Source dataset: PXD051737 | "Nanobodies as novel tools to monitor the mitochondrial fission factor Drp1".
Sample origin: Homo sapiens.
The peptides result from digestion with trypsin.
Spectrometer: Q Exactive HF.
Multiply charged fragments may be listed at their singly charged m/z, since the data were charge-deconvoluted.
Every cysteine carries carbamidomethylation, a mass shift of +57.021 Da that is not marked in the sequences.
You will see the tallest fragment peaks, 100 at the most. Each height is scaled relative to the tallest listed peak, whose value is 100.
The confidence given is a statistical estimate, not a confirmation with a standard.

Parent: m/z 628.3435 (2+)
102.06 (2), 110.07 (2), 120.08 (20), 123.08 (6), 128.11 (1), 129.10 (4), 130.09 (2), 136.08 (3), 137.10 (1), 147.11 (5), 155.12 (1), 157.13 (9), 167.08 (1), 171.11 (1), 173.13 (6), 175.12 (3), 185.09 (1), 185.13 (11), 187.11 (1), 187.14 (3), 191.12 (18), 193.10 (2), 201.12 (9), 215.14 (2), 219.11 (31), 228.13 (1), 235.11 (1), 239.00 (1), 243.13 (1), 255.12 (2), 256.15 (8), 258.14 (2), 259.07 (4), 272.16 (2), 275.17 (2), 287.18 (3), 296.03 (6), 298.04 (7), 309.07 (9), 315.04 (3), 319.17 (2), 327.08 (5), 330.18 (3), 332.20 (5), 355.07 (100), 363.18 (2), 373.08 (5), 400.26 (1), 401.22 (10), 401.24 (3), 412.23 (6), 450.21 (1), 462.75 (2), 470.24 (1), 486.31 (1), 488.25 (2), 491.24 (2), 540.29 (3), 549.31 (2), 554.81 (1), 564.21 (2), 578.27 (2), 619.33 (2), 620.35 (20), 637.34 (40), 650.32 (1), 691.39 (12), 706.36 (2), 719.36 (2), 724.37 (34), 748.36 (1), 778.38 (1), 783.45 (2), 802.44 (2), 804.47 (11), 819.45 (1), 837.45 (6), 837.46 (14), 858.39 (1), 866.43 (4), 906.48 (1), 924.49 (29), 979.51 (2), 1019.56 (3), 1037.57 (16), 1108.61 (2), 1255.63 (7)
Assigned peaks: [(147.11, "y1 +K"), (275.17, "y2 +Q"), (412.23, "y3 +H"), (540.29, "y5 +GA"), (637.34, "y6 +P"), (319.17, "y6++"), (724.37, "y7 +S"), (837.46, "y8 +L"), (924.49, "y9 +S"), (462.75, "y9++"), (1037.57, "y10 +L"), (1108.61, "y11 +A"), (554.81, "y11++"), (219.11, "b2 +FA"), (332.20, "b3 +L"), (129.10, "y1-H2O"), (130.09, "y1-NH3"), (258.14, "y2-NH3"), (706.36, "y7-H2O"), (819.45, "y8-H2O"), (906.48, "y9-H2O"), (1019.56, "y10-H2O"), (401.22, "b4-H2O"), (191.12, "a2"), (619.33, "prec-H2O++"), (157.13, "internal AL-CO"), (167.08, "internal SP-H2O"), (173.13, "internal LS-CO"), (185.09, "internal SP"), (185.13, "internal AL"), (201.12, "internal LS"), (272.16, "internal ALS"), (363.18, "internal PGAH"), (401.24, "internal LSLS"), (491.24, "internal PGAHQ"), (110.07, "imm(H)"), (120.08, "imm(F)")]
Assignment: FALSLSPGAHQK
Est. probability: 99%
Other contenders: n/a
Modifications: none; Molecular formula: C57H90N16O16; Theoretical neutral mass: 1254.6721 Da; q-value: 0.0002; Order not shown by the fragments: G8-A9